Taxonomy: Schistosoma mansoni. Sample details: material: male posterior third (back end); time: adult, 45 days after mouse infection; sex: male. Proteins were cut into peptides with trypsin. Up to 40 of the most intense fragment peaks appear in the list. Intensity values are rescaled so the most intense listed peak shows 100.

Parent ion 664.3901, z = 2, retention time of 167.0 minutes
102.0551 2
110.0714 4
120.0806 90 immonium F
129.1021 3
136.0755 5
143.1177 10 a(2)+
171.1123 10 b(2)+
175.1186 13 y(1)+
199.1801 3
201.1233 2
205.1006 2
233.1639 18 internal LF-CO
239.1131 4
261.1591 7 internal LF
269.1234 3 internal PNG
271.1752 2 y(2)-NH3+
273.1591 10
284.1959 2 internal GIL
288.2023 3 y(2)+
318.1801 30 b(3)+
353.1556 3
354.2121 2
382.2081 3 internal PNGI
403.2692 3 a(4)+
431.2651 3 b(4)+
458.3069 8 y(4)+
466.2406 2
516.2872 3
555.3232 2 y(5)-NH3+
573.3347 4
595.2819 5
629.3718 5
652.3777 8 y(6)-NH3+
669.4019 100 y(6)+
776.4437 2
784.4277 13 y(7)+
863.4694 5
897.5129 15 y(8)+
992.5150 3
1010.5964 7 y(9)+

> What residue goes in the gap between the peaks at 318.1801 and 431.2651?
The spacing of 113.0850 matches leucine or isoleucine (L/I), whose residue mass is 113.0841.

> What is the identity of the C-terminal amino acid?
Residue: arginine (R).

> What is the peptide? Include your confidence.
GLFIIDPNGILR, very high
Probably mixed in: THNLEPYFESFINNLR (3+, m/z 665.33): 239.11 = b(2)+, 353.16 = b(3)+, 466.24 = b(4)+, 516.29 = y(4)+, 595.28 = b(5)+, 629.37 = y(5)+, 776.44 = y(6)+, 863.47 = y(7)+, 992.52 = y(8)+